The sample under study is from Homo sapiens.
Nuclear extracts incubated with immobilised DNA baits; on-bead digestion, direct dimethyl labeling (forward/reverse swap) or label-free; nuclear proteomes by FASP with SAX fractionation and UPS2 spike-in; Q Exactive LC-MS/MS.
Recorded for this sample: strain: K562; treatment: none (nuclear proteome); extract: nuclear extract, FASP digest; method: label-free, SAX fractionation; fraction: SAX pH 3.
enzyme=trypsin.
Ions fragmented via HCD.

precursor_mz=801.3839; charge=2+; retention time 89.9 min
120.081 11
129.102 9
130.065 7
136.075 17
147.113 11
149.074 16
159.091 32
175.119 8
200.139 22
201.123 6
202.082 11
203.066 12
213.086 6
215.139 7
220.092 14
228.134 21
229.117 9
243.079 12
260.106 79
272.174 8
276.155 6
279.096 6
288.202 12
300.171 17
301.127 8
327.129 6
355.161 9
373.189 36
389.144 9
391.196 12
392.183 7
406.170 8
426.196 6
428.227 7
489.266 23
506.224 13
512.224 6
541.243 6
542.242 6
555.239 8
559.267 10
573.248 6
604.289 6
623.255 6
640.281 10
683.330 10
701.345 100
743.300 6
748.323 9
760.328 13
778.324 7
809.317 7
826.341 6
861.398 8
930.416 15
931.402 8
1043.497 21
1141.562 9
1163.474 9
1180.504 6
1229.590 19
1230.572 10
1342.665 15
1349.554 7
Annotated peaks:
147.11  y1
276.16  y2
489.27  y4
604.29  y5
701.35  y6
930.42  y8
1043.50  y9
1229.59  y10
1342.67  y11
260.11  b2
373.19  b3
559.27  b4
129.10  y1-H2O
683.33  y6-H2O
243.08  b2-NH3
542.24  b4-NH3
200.14  internal LN-CO
201.12  internal VE-CO
213.09  internal DP
228.13  internal LN
229.12  internal VE
272.17  internal LW-CO
300.17  internal LW
327.13  internal NDP
426.20  internal PN(+0.98)NV
428.23  internal QLW
555.24  internal PN(+0.98)NVE
159.09  imm. W
Peptide: MQLWLNDPN(+0.98)NVEK (prob. 0.98)
Modified residues: deamidation on N9; Chemical formula: C70H108N18O23S; Mass error: -1.4 ppm; Matched intensity: 62%; Taxon: Homo sapiens; Measured neutral mass: 1600.753 Da